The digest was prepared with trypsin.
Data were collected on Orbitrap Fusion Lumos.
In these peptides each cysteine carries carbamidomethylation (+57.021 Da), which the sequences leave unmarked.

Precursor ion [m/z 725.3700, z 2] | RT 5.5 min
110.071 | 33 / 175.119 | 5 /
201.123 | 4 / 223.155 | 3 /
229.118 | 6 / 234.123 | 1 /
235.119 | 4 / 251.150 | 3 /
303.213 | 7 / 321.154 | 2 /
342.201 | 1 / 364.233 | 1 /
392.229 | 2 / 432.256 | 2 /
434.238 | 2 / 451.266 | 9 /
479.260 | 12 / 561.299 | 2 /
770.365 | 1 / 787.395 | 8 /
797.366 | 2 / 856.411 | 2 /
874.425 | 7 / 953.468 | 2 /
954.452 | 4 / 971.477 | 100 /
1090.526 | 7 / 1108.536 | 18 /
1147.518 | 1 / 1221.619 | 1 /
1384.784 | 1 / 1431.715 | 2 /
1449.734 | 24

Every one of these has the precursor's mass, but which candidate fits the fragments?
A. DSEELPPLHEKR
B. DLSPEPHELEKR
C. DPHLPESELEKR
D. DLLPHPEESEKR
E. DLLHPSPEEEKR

E
A count of matched b and y ions gives 4 for A, 6 for B, 4 for C, 9 for D and 13 for E.

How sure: near certain
Labelled peaks: 110.071 -> immonium H, 175.119 -> y1, 201.123 -> a2, 223.155 -> int. LH-CO, 229.118 -> b2, 235.119 -> int. HP, 251.150 -> int. LH, 303.213 -> y2, 342.201 -> b3, 364.233 -> int. LLH, 432.256 -> y3, 451.266 -> a4, 479.260 -> b4, 561.299 -> y4, 770.365 -> y6-NH3, 787.395 -> y6, 856.411 -> y7-H2O, 874.425 -> y7, 953.468 -> y8-H2O, 954.452 -> y8-NH3, 971.477 -> y8, 1090.526 -> y9-H2O, 1108.536 -> y9, 1147.518 -> b10, 1221.619 -> y10, 1449.734 -> precursor